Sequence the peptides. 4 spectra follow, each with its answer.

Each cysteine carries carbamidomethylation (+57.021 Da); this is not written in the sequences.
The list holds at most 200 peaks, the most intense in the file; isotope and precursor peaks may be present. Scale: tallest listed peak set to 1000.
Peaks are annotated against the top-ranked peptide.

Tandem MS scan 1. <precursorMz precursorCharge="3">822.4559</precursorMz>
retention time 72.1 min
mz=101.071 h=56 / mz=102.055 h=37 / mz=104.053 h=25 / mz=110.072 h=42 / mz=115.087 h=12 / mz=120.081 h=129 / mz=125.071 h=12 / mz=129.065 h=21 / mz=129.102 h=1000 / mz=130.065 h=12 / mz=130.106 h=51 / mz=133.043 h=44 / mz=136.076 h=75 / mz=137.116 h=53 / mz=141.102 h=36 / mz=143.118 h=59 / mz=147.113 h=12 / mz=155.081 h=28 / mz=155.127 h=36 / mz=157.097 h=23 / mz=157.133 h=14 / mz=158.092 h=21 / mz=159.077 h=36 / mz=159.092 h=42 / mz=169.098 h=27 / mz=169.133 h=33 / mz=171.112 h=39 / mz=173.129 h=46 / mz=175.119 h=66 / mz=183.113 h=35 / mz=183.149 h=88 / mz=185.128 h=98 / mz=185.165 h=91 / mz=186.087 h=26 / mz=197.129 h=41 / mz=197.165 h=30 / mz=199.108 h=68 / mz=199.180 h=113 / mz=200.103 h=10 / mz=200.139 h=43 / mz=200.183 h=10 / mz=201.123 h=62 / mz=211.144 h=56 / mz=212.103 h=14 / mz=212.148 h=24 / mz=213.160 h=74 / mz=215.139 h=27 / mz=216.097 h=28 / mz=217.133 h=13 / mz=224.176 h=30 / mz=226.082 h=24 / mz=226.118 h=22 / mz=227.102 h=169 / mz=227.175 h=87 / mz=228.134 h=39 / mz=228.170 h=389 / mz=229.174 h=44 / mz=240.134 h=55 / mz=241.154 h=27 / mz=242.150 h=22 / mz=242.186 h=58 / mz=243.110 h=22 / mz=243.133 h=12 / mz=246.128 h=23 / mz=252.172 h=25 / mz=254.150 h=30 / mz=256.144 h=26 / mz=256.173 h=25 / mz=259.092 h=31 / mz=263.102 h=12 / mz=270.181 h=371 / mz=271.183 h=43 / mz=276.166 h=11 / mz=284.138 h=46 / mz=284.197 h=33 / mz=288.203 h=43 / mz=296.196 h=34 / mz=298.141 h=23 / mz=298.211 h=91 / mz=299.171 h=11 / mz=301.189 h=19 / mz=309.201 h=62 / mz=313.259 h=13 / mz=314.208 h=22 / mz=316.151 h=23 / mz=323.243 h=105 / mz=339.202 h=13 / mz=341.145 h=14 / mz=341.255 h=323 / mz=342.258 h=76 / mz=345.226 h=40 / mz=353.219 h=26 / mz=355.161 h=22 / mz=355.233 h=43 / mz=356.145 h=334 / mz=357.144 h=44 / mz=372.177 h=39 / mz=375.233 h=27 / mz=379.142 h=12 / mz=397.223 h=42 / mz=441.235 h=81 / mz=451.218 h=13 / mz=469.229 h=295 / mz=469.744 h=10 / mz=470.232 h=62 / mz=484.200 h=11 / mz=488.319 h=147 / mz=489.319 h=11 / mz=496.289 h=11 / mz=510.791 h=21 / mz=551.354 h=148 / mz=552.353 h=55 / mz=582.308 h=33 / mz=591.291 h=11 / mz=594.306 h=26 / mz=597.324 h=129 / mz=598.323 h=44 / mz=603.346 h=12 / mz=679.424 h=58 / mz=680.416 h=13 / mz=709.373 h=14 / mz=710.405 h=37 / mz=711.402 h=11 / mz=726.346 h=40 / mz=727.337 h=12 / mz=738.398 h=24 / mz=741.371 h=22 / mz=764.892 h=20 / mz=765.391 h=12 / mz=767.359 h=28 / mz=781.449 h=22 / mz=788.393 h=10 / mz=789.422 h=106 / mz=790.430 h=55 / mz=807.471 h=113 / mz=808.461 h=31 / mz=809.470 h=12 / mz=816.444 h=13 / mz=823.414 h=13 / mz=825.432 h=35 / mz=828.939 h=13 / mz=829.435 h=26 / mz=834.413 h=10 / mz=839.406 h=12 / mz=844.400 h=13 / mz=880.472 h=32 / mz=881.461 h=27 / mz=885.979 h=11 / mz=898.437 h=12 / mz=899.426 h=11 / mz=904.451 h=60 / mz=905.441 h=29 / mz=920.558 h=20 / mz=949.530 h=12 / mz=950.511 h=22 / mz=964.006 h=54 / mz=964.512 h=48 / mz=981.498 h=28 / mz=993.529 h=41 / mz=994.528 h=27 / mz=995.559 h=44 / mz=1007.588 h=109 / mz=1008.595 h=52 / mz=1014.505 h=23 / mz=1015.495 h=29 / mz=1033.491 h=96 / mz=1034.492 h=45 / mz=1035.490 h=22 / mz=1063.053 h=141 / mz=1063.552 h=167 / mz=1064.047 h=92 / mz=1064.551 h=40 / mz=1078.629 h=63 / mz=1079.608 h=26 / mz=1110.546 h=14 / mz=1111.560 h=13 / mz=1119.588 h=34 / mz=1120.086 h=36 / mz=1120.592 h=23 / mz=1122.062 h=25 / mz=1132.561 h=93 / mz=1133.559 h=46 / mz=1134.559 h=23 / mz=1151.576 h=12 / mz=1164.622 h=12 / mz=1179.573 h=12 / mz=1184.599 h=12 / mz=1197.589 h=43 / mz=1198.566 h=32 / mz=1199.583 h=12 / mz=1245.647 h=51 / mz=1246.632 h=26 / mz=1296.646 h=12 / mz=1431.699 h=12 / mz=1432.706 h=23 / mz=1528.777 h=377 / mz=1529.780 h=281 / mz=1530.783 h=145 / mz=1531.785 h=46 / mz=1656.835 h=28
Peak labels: 102.06 -> imm. E, 158.09 -> y1-NH3, 159.09 -> imm. W, 175.12 -> y1, 211.14 -> b2-NH3, 228.17 -> b2, 229.17 -> b2 iso1, 276.17 -> y2, 296.20 -> int. LVT-H2O, 313.26 -> a3, 314.21 -> int. LVT, 323.24 -> b3-H2O, 341.26 -> b3, 342.26 -> b3 iso1, 356.15 -> int. PEE, 372.18 -> int. EEL, 375.23 -> y3, 397.22 -> int. PWL, 469.23 -> int. IPEE, 470.23 -> int. IPEE iso1, 488.32 -> y4, 489.32 -> y4 iso1, 496.29 -> int. PWLV, 597.32 -> int. PEELK, 598.32 -> int. PEELK iso1, 603.35 -> y5, 764.89 -> y12++, 765.39 -> y12++ iso1, 781.45 -> b13++, 789.42 -> y6, 790.43 -> y6 iso1, 816.44 -> precursor-H2O+++, 828.94 -> y13++, 904.45 -> y7, 1033.49 -> y8, 1034.49 -> y8 iso1, 1035.49 -> y8 iso2, 1063.05 -> y17++, 1063.55 -> y17++ iso1, 1064.05 -> y17++ iso2, 1064.55 -> y17++ iso3, 1119.59 -> y18++, 1120.09 -> y18++ iso1, 1120.59 -> y18++ iso2, 1132.56 -> y9, 1133.56 -> y9 iso1, 1134.56 -> y9 iso2, 1245.65 -> y10, 1528.78 -> y12, 1529.78 -> y12 iso1, 1530.78 -> y12 iso2, 1531.79 -> y12 iso3
Ranked matches:
1) VKIPEELKPWLVEDWDLVTR (99%)
Bonds covered: 14 of 19 | Source protein: Mortality factor 4-like protein 2 (MORF4L2, Q15014) | Stretches of unproven order: V1-K2, P4-L7, P9-W10

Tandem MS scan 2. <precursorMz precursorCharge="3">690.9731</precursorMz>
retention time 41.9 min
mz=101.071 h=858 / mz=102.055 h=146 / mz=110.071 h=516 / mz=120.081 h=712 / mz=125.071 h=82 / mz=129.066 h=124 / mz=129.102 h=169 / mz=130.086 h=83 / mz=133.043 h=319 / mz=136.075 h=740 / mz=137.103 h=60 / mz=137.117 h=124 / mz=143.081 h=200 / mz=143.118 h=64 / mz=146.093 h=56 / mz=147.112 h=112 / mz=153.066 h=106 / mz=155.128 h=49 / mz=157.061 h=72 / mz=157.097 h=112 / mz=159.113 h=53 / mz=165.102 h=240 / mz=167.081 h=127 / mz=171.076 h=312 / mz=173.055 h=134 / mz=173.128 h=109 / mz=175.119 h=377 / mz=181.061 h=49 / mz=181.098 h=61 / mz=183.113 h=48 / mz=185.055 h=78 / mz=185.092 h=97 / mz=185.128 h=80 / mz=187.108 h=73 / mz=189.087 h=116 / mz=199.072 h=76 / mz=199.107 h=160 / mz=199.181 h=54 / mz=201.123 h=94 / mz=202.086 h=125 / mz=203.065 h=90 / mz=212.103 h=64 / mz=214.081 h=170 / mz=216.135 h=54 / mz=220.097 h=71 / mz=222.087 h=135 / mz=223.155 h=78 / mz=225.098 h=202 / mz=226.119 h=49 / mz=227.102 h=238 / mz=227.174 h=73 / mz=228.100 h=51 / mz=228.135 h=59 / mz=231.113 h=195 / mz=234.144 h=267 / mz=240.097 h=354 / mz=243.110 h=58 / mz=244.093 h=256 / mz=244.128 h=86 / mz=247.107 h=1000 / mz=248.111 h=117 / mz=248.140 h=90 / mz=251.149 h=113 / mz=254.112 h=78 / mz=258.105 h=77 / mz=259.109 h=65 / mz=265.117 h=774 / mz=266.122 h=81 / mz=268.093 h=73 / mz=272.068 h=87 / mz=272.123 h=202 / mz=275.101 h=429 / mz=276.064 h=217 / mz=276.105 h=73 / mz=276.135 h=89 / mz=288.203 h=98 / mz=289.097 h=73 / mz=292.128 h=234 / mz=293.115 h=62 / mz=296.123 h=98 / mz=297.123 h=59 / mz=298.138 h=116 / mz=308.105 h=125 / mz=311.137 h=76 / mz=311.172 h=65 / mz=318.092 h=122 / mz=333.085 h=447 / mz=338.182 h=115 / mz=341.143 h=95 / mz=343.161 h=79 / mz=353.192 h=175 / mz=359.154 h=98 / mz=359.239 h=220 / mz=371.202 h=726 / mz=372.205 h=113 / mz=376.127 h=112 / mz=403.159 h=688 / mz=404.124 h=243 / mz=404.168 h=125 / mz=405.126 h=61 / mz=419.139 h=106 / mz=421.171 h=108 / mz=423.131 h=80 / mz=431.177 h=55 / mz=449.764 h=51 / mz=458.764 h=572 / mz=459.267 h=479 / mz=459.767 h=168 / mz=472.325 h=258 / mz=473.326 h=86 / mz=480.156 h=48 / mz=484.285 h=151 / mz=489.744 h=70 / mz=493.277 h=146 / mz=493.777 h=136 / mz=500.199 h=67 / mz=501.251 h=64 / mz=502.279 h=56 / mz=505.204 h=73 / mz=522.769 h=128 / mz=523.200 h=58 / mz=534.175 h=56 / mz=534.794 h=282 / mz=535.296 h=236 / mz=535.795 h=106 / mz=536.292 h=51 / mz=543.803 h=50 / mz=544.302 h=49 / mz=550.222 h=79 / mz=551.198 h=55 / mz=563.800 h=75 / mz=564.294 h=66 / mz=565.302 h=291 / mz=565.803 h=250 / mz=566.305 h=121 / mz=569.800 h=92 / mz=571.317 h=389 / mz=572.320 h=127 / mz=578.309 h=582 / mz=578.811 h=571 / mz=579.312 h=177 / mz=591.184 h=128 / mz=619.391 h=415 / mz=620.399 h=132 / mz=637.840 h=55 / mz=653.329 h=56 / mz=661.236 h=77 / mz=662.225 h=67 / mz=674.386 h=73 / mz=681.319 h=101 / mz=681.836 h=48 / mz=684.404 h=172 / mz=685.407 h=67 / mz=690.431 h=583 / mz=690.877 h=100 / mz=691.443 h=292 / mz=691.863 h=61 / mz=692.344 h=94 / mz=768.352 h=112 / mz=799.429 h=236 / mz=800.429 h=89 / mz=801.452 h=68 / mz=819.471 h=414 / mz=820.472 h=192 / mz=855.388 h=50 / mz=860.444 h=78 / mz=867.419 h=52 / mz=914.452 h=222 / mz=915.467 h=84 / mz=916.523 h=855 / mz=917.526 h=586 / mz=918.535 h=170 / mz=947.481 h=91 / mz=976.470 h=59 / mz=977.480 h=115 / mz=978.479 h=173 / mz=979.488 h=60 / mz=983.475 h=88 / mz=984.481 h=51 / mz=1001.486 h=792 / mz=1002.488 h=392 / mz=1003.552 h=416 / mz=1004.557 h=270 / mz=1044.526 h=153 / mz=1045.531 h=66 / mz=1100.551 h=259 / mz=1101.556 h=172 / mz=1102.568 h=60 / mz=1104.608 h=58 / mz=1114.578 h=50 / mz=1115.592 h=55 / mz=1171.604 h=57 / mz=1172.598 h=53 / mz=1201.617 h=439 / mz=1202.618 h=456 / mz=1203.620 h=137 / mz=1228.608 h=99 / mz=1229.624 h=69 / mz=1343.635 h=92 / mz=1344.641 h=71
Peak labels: 101.07 -> imm. Q, 102.06 -> a1, 110.07 -> imm. H, 120.08 -> imm. F, 129.10 -> y1-H2O, 130.09 -> y1-NH3, 133.04 -> imm. C(cam), 136.08 -> imm. Y, 147.11 -> y1, 216.14 -> y2-H2O, 228.14 -> int. GAV, 234.14 -> y2, 244.09 -> int. DGA, 265.12 -> a2, 266.12 -> a2 iso1, 275.10 -> b2-H2O, 276.11 -> b2-H2O iso1, 293.12 -> b2, 318.09 -> int. SDD, 333.09 -> int. CDG, 338.18 -> int. SIH, 343.16 -> int. DGAV, 353.19 -> y3-H2O, 371.20 -> y3, 372.21 -> y3 iso1, 403.16 -> b3-H2O, 404.12 -> int. CDGA, 405.13 -> int. CDGA iso1, 421.17 -> b3, 423.13 -> int. FCD, 431.18 -> int. SDDL, 480.16 -> int. FCDG, 484.29 -> y4, 501.25 -> y9++, 550.22 -> b4-H2O, 571.32 -> y5, 572.32 -> y5 iso1, 684.40 -> y6, 685.41 -> y6 iso1, 799.43 -> y7, 800.43 -> y7 iso1, 914.45 -> y8, 983.48 -> y9-H2O, 984.48 -> y9-H2O iso1, 1001.49 -> y9, 1002.49 -> y9 iso1, 1100.55 -> y10, 1101.56 -> y10 iso1, 1102.57 -> y10 iso2, 1171.60 -> y11, 1172.60 -> y11 iso1, 1228.61 -> y12, 1343.64 -> y13, 1344.64 -> y13 iso1
Ranked matches:
1) EYQFCDGAVSDDLSIHSK (99%)
Bonds covered: 15 of 17 | Source protein: Zinc finger MYM-type protein 1 (ZMYM1, Q5SVZ6) | Stretches of unproven order: E1-Y2, F4-C5

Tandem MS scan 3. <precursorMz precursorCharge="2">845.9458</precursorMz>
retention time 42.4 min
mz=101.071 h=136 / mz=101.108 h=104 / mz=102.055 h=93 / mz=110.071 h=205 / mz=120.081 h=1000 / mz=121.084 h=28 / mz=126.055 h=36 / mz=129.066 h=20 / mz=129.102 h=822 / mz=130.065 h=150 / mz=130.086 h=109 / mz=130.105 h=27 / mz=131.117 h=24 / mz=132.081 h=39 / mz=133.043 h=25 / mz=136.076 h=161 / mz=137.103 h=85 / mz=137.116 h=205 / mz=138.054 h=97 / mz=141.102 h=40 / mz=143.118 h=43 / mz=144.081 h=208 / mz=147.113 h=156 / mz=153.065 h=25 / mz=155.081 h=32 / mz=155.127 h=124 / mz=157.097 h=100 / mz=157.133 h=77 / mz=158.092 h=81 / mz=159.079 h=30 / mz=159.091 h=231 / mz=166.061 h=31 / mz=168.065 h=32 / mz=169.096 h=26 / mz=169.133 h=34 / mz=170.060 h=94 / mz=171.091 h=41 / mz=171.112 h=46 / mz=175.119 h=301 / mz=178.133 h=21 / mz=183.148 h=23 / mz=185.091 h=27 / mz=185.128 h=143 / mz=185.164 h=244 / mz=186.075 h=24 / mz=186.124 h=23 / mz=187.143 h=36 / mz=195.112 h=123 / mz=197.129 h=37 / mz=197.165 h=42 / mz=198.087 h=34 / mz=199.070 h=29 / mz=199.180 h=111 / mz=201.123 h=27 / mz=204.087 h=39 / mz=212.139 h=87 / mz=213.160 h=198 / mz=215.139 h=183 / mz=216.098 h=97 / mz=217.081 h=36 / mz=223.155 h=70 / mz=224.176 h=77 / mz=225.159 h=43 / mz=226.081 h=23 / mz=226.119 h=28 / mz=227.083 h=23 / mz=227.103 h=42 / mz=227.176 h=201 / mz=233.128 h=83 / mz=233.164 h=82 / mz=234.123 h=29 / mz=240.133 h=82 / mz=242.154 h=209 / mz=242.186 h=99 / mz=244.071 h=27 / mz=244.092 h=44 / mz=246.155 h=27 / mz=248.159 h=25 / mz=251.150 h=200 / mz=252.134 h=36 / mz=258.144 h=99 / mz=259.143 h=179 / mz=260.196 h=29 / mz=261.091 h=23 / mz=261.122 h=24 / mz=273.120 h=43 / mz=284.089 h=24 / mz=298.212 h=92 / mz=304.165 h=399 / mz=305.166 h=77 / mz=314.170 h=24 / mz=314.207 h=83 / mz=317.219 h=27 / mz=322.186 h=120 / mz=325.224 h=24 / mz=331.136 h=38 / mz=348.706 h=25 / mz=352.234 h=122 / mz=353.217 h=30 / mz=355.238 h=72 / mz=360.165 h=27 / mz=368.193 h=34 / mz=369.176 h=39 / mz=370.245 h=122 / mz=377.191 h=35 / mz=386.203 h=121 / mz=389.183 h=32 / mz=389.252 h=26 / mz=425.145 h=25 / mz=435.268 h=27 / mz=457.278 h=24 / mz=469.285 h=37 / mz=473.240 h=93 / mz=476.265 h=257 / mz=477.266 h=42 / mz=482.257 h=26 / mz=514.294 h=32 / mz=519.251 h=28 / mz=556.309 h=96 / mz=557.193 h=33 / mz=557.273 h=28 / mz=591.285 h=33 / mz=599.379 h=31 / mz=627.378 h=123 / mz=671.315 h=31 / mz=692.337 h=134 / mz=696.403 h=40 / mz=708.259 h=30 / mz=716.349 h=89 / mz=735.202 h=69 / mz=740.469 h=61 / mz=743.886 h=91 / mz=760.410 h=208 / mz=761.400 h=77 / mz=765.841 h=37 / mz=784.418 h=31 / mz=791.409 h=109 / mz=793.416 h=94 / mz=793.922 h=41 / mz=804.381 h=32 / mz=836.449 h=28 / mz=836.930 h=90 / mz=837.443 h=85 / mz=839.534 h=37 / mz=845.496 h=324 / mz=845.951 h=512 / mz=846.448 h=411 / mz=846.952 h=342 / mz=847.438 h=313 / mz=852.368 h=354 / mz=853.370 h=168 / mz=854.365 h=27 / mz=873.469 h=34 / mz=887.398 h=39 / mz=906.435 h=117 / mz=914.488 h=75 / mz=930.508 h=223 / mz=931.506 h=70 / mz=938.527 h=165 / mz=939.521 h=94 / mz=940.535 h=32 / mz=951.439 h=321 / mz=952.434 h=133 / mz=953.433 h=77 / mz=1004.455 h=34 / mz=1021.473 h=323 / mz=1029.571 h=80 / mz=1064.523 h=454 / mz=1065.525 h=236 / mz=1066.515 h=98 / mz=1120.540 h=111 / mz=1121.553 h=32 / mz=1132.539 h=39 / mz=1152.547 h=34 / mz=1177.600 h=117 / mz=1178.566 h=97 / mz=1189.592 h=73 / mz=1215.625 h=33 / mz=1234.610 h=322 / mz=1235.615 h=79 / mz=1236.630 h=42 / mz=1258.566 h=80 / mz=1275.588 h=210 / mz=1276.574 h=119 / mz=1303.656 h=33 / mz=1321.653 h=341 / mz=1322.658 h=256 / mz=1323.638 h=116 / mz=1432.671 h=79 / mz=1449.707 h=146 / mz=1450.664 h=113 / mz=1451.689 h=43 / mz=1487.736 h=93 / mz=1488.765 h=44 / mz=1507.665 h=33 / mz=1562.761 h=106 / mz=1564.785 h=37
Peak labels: 101.07 -> imm. Q, 101.11 -> a1, 133.04 -> imm. C(cam), 158.09 -> y1-NH3, 175.12 -> y1, 224.18 -> b2-H2O, 225.16 -> b2-NH3, 240.13 -> int. SGI-H2O, 242.19 -> b2, 246.16 -> y2, 258.14 -> int. SGI, 273.12 -> int. QSG, 352.23 -> b3-H2O, 353.22 -> b3-NH3, 360.17 -> y3-NH3, 370.25 -> b3, 377.19 -> y3, 386.20 -> int. LQSG, 457.28 -> b4, 476.27 -> y4, 477.27 -> y4 iso1, 514.29 -> b5, 591.29 -> y5, 627.38 -> b6, 692.34 -> y6, 716.35 -> y13-H2O++, 740.47 -> b7, 836.93 -> precursor-H2O++, 837.44 -> precursor-NH3++, 839.53 -> b8, 845.95 -> precursor++, 846.45 -> precursor++ iso1, 846.95 -> precursor++ iso2, 852.37 -> y7, 853.37 -> y7 iso1, 951.44 -> y8, 1064.52 -> y9, 1065.53 -> y9 iso1, 1177.60 -> y10, 1215.63 -> b11, 1234.61 -> y11, 1235.62 -> y11 iso1, 1303.66 -> y12-H2O, 1321.65 -> y12, 1322.66 -> y12 iso1, 1432.67 -> y13-NH3, 1449.71 -> y13
Ranked matches:
1) KLQSGILVCTDVMAR (90%)
Bonds covered: 13 of 14 | Source protein: ATP-dependent RNA helicase DDX55 (DDX55, Q8NHQ9) | Stretches of unproven order: K1-L2

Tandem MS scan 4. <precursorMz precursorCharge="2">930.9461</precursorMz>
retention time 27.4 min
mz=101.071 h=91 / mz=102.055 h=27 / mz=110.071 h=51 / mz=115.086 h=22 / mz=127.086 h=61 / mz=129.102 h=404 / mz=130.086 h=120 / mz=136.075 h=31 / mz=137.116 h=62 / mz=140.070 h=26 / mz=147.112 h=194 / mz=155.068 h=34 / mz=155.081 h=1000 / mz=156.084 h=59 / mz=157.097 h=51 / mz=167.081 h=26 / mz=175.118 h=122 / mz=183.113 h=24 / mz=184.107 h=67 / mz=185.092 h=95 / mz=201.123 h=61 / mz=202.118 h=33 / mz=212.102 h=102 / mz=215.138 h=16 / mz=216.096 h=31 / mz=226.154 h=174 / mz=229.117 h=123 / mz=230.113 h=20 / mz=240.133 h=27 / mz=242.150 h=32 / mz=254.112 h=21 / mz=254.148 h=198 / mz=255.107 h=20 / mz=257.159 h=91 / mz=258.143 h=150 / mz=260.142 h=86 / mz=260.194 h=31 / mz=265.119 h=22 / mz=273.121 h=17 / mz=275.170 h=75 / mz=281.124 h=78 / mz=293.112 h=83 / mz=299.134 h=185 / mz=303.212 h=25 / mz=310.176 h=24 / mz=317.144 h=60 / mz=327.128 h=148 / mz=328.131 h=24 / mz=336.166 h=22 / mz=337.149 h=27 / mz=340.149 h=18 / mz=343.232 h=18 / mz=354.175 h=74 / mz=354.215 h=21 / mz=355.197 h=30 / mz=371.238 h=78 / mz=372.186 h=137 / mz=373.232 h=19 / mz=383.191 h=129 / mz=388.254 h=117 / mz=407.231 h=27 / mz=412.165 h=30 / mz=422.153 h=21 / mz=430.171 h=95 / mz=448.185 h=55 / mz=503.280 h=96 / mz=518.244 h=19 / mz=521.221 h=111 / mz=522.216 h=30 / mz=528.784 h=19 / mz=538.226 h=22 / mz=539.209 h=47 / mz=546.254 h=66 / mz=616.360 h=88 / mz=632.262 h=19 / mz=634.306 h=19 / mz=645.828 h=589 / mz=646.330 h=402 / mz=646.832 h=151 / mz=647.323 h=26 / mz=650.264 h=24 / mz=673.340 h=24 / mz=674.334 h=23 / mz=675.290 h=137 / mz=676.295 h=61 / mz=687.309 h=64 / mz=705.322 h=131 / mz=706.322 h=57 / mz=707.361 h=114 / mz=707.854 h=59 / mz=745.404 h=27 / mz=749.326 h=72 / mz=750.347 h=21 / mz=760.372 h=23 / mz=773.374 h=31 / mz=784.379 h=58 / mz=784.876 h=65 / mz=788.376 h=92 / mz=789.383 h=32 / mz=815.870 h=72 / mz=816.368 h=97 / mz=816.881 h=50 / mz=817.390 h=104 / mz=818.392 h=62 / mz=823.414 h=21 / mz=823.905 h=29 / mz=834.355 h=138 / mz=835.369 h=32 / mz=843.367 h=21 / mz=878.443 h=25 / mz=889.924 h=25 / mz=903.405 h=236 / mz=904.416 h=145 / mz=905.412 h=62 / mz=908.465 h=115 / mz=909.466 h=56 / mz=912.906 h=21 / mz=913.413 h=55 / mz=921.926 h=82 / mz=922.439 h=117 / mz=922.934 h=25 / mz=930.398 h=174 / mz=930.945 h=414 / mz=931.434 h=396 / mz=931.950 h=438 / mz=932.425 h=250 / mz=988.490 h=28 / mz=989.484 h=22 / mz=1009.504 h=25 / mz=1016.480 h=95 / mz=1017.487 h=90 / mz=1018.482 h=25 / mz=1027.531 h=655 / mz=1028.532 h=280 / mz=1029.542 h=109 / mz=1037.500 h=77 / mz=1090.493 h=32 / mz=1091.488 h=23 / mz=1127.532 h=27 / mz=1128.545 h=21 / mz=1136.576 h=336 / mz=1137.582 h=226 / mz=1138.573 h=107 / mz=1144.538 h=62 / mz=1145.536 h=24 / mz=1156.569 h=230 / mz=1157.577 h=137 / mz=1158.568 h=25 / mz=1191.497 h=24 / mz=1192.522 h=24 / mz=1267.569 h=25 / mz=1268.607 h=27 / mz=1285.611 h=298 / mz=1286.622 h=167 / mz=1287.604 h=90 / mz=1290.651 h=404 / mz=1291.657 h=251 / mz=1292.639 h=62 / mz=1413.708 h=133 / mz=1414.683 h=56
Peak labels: 102.06 -> imm. E, 175.12 -> y1, 216.10 -> b3, 240.13 -> int. LGS-H2O, 257.16 -> y2-NH3, 258.14 -> int. LGS, 299.13 -> b4-H2O, 317.14 -> b4, 354.22 -> y3-NH3, 355.20 -> int. PLGS, 371.24 -> y3, 430.17 -> b5-H2O, 448.19 -> b5, 634.31 -> y12-H2O++, 673.34 -> y6, 687.31 -> b7-H2O, 705.32 -> b7, 706.32 -> b7 iso1, 707.36 -> y13++, 760.37 -> y7, 817.39 -> y8, 818.39 -> y8 iso1, 834.36 -> b8, 835.37 -> b17-NH3++, 913.41 -> b9-H2O, 922.44 -> precursor-NH3++, 922.93 -> precursor-NH3++ iso1, 930.95 -> precursor++, 1027.53 -> y10, 1028.53 -> y10 iso1, 1029.54 -> y10 iso2, 1156.57 -> y11, 1157.58 -> y11 iso1, 1285.61 -> y12, 1286.62 -> y12 iso1, 1413.71 -> y13
Ranked matches:
1) GGTTMKEEPLGSGMNPVR (99%)
Bonds covered: 11 of 17 | Source protein: Transcription factor COE3 (EBF3, Q9H4W6) | Stretches of unproven order: G1-T3, P9-L10, G13-N15, P16-V17

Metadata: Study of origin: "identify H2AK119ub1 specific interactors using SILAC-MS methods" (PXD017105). Material from Homo sapiens was analysed. The study seeks nuclear proteins that bind specifically to nucleosomes carrying H2A lysine 119 monoubiquitination. Immobilised unmodified H2A or H2AK119ub1 mononucleosomes were incubated with SILAC light or heavy 293T nuclear extracts, and the pull-downs were combined and analysed in forward and label-swapped reverse experiments, each in duplicate. Sample conditions: strain: HEK293T; material: nuclear extract pull-down; extract: mononucleosome pull-down, in-gel digest; bait: H2AK119ub1 mononucleosome and unmodified H2A mononucleosome mixed. Digested with trypsin. Instrument = Q Exactive; fragmentation = HCD.